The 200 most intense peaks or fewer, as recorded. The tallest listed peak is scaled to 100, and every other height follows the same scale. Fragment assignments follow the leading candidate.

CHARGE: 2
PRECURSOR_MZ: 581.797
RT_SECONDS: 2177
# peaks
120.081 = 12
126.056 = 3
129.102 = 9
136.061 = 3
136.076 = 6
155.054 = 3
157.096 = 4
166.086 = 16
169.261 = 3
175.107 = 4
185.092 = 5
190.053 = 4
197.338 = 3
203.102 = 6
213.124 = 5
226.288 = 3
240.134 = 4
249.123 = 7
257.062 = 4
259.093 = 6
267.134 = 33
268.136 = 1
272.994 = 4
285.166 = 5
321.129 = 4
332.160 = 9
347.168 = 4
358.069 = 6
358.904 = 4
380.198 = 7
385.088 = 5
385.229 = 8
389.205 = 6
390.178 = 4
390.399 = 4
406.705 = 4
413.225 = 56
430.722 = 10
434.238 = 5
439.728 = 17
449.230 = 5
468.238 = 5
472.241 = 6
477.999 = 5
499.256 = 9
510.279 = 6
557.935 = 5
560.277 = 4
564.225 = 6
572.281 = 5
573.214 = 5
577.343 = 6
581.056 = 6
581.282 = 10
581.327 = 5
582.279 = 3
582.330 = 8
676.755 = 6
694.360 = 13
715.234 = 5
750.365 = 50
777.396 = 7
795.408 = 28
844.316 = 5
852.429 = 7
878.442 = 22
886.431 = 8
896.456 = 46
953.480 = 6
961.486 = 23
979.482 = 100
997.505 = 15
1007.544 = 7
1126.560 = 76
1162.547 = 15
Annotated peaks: 166.086 = y1 +F; 267.134 = y2 +T; 750.365 = y7; 285.166 = b2 +RQ; 413.225 = b3 +Q; 510.279 = b4 +P; 694.360 = b6 +PS; 795.408 = b7 +T; 896.456 = b8 +T; 997.505 = b9 +T; 499.256 = b9^2; 249.123 = y2-H2O; 777.396 = b7-H2O; 389.205 = b7-H2O^2; 878.442 = b8-H2O; 439.728 = b8-H2O^2; 385.229 = a3; 157.096 = int. PS-CO; 175.107 = int. TT-CO; 185.092 = int. PS; 203.102 = int. TT; 120.081 = F immonium; 268.136 = y2 M+1
Sequences that fit:
* RQQPPSTTTF	high
Modified residues: none
Monoisotopic mass: 1161.5778 Da
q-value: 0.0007
Protein match: Protein strawberry notch homolog 1 (SBNO1, A3KN83)
Organism: Homo sapiens
Measured neutral mass: 1161.579 Da
Order taken from the database: R1-Q2, P5-S6

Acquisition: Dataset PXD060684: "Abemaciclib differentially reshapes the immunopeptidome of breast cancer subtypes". The biological material was derived from Homo sapiens. MHC-I associated peptides dried, solubilized in 5% ACN/4% formic acid, separated on 25 cm Aurora C18 column with 106-min gradient on Vanquish Neo UHPLC; Orbitrap Ascend, DDA with HCD 27%. Sample conditions: strain: CAMA-1; material: cell line; health: breast adenocarcinoma (HR+); treatment: abemaciclib. The peptides were measured without protease digestion. MS/MS acquired on LTQ FT.